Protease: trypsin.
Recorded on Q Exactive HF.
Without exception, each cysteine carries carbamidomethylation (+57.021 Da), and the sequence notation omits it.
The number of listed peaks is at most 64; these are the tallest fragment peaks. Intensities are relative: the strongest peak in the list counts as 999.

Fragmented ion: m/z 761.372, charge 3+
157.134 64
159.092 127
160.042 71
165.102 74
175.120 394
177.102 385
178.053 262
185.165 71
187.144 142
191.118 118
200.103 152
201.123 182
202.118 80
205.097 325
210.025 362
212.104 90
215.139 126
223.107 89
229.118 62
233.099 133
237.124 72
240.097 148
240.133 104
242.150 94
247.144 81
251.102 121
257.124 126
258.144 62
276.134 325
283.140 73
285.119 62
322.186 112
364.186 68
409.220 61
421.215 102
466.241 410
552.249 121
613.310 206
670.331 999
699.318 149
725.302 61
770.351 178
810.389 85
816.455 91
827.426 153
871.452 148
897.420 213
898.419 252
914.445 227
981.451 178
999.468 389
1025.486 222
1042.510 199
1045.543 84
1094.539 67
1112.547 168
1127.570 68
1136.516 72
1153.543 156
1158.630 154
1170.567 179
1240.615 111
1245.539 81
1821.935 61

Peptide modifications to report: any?
Yes. Modification(s): citrullination on R13.

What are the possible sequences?
KYEMFAQTLQQSR[+0.9840]GFGSFR (0.90)

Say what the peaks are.
175.120	y1
177.102	int GF-CO
187.144	int TL-CO
200.103	int AQ
205.097	int GF
215.139	int TL
242.150	int LQ
257.124	int QQ
322.186	y2
409.220	y3
421.215	b3
466.241	y4
552.249	b4
613.310	y5
670.331	y6
699.318	b5
770.351	b6
810.389	y7-NH3
827.426	y7
897.420	y8-NH3
898.419	b7
914.445	y8
981.451	b8-H2O
999.468	b8
1025.486	y9-NH3
1042.510	y9
1094.539	b9-H2O
1112.547	b9
1153.543	y10-NH3
1170.567	y10
1240.615	b10

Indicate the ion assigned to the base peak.
The ion y6 accounts for m/z 670.331: the last 6 residues (GFGSFR), charge 1+.

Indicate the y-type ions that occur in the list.
y1, y2, y3, y4, y5, y6, y7, y8, y9 and y10.

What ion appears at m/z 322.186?
m/z 322.186, ion y2, the last 2 residues (FR), charge 1+.

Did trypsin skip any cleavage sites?
1, after K1.